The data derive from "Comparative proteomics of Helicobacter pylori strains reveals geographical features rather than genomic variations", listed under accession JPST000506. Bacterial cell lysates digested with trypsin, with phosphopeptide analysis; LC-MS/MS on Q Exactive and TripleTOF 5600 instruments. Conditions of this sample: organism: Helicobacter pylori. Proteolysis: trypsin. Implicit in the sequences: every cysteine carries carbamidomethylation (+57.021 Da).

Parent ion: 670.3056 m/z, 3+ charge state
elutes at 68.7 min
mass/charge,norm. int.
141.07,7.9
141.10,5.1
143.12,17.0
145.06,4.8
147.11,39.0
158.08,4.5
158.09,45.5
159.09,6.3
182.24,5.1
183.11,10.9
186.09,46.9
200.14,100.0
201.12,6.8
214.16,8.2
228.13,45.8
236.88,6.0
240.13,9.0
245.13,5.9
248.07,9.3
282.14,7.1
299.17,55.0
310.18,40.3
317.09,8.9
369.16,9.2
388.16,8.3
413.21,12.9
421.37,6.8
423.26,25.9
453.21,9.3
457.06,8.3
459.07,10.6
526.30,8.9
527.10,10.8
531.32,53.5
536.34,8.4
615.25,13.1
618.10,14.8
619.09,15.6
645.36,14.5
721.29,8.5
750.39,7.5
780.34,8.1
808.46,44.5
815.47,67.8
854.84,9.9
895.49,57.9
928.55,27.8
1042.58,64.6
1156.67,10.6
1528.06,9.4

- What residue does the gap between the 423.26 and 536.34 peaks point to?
  Spacing 113.08 -> leucine or isoleucine (L/I), residue mass 113.08.

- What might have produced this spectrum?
  NICSSASSCFSGSQLIYK [99%]

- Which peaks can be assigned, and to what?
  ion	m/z
y1 +K	147.11
y2 +Y	310.18
y3 +I	423.26
y4 +L	536.34
y7 +GSQ	808.46
y8 +S	895.49
b2 +NI	228.13
b3 +C	388.16
b6-H2O	615.25
a2	200.14
internal-SG	145.06
internal-CS	248.07
Another precursor seems to contribute: NALNLGLNPSSIK (2+), giving b2 186.09, b3 299.17, b4 413.21, b5 526.30, y5 531.32, y6 645.36, y8 815.47, y9 928.55